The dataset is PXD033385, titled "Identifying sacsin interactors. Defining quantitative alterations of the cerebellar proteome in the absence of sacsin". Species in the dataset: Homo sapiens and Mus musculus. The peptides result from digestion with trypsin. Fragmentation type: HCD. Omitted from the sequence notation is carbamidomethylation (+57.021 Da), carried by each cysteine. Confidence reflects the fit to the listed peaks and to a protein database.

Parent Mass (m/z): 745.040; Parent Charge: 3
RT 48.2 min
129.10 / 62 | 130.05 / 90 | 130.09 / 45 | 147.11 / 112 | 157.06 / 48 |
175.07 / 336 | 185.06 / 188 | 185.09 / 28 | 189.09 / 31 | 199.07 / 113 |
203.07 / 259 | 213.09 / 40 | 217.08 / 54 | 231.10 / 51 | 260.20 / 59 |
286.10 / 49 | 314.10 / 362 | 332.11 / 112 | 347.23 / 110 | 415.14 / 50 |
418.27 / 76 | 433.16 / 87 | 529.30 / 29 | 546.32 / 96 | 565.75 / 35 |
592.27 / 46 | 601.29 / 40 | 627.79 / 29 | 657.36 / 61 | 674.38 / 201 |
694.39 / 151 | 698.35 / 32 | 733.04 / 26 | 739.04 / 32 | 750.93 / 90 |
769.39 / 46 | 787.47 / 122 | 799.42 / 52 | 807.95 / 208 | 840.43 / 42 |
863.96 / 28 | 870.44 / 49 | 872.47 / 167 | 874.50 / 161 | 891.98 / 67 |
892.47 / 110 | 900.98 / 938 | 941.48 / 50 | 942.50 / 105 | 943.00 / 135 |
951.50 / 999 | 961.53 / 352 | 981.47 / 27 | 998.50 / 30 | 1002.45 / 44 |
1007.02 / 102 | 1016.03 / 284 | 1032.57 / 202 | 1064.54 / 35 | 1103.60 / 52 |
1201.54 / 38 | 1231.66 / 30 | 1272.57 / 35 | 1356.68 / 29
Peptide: DSETGENIRQAASSLQQASLK
Probability correct: 99%
PTMs: none
Molecular formula: C90H153N29O37
Monoisotopic mass: 2232.0982 Da
Backbone bonds with an ion: 19 of 20
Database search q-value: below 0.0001
Residues the ladder does not order: D1-S2
Annotation: 147.11 y1, 260.20 y2, 347.23 y3, 418.27 y4, 546.32 y5, 674.38 y6, 787.47 y7, 874.50 y8, 961.53 y9, 1032.57 y10, 1103.60 y11, 1231.66 y12, 694.39 y13(2+), 750.93 y14(2+), 807.95 y15(2+), 872.47 y16(2+), 900.98 y17(2+), 951.50 y18(2+), 1016.03 y19(2+), 203.07 b2, 332.11 b3, 433.16 b4, 1002.45 b9, 565.75 b10(2+), 1201.54 b11, 1272.57 b12, 129.10 y1-H2O, 130.09 y1-NH3, 529.30 y5-NH3, 657.36 y6-NH3, 863.96 y16-NH3(2+), 891.98 y17-H2O(2+), 892.47 y17-NH3(2+), 942.50 y18-H2O(2+), 943.00 y18-NH3(2+), 1007.02 y19-H2O(2+), 185.06 b2-H2O, 314.10 b3-H2O, 415.14 b4-H2O, 592.27 b11-H2O(2+), 627.79 b12-H2O(2+), 175.07 a2, 739.04 precursor-H2O(3+), 189.09 int(SE-CO), 199.07 int(SE-H2O), 213.09 int(ET-H2O), 217.08 int(SE), 231.10 int(ET)